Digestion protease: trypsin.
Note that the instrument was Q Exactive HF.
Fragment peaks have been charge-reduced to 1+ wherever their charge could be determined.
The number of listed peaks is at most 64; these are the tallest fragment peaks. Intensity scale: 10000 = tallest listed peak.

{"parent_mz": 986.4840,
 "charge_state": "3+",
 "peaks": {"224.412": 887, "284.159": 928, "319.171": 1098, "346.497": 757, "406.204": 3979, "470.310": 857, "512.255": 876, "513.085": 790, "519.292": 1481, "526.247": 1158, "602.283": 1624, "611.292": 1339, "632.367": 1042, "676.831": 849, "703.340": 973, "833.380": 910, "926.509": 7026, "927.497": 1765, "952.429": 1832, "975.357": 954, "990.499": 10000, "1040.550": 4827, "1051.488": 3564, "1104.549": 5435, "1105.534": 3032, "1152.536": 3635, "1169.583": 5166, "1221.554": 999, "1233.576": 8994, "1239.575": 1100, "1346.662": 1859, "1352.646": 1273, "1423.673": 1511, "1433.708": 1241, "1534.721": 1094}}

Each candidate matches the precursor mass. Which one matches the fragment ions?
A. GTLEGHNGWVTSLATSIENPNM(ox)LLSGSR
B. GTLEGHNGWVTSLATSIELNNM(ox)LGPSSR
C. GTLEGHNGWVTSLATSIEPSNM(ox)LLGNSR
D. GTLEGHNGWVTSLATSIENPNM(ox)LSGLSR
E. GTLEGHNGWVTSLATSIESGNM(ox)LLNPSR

Candidate A. Matched fragment ions of the b and y series: 17 for A, 12 for B, 12 for C, 15 for D and 12 for E.

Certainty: 0.99
Fragment matches:
319.171	y3
406.204	y4
519.292	y5
526.247	b10^2+
611.292	b12-H2O^2+
632.367	y6
676.831	b13^2+
703.340	b14-H2O^2+
952.429	b9
990.499	y9
1040.550	y10-CH4SO
1051.488	b10
1104.549	y10
1152.536	b11
1169.583	y11-CH4SO
1221.554	b12-H2O
1233.576	y11
1239.575	b12
1346.662	y12
1352.646	b13
1423.673	b14
1433.708	y13